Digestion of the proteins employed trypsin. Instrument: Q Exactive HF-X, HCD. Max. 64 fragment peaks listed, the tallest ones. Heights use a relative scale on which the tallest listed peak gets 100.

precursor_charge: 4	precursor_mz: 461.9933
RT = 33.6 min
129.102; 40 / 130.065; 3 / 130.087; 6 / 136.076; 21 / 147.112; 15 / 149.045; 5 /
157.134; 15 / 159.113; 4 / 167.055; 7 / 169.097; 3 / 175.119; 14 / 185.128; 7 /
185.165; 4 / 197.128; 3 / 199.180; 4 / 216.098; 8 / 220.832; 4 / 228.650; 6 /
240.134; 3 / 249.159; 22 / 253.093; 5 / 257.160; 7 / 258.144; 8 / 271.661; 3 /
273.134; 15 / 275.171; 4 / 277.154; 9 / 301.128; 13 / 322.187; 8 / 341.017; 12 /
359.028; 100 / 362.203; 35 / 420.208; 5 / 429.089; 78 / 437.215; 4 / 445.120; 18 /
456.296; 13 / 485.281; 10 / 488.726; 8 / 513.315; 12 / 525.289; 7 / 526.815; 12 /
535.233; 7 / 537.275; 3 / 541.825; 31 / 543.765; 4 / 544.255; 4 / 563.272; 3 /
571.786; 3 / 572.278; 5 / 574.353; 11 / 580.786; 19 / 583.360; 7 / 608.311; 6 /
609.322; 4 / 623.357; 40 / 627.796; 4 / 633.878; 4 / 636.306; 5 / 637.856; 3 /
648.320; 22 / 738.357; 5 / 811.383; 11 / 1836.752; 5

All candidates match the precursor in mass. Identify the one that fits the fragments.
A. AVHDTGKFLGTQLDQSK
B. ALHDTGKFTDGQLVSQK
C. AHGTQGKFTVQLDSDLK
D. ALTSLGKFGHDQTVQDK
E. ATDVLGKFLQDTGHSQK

Answer B: ALHDTGKFTDGQLVSQK. Matching the b and y ions to the spectrum gives 2 for A, 10 for B, 1 for C, 2 for D and 4 for E.

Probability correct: 99%
Fragment matches:
129.102: y1-H2O
130.087: y1-NH3
147.112: y1
157.134: a2
185.128: b2
257.160: y2-H2O
258.144: y2-NH3
275.171: y2
322.187: b3
362.203: y3
437.215: b4
543.765: b10 2+
563.272: b11-H2O 2+
572.278: b11 2+
574.353: y5
627.796: b12-NH3 2+
636.306: b12 2+